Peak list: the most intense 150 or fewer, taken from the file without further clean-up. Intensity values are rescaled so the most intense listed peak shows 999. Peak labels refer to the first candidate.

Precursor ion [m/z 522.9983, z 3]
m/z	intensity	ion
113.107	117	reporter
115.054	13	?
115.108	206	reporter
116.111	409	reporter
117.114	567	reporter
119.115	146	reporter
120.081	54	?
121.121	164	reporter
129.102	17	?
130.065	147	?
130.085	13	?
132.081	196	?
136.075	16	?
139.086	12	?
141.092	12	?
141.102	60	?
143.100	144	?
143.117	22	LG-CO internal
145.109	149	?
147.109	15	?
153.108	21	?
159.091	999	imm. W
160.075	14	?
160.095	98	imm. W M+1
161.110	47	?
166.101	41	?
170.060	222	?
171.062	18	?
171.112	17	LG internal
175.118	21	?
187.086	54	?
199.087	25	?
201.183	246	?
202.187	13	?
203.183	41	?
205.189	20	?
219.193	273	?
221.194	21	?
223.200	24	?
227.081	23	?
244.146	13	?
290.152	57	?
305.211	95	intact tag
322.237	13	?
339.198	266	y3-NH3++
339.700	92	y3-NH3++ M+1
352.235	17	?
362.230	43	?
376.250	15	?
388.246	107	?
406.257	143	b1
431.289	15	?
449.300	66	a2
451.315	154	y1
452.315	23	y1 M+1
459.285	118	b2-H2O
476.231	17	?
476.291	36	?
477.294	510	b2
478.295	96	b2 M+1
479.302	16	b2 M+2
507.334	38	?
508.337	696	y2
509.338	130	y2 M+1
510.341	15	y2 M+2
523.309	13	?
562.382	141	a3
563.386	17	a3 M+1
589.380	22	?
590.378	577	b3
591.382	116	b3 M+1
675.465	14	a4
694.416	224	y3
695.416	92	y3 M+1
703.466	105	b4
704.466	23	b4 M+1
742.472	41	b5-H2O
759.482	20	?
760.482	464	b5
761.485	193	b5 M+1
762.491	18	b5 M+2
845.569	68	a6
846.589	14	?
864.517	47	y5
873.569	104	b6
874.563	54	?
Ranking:
1. [iTRAQ8plex]-TAILGLWGK[iTRAQ8plex] - very strong, 99%
Elemental formula: C60[13C]14H123N17[15N]2O17; Share of listed intensity explained: 75%; Bonds covered: 8 of 8; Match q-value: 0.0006; Protein: Beta globin (Q8JH87); Position in protein: 9-17; Observed mass: 1565.973 Da

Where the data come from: The protease here was trypsin. The experiment used Q Exactive as its mass spectrometer.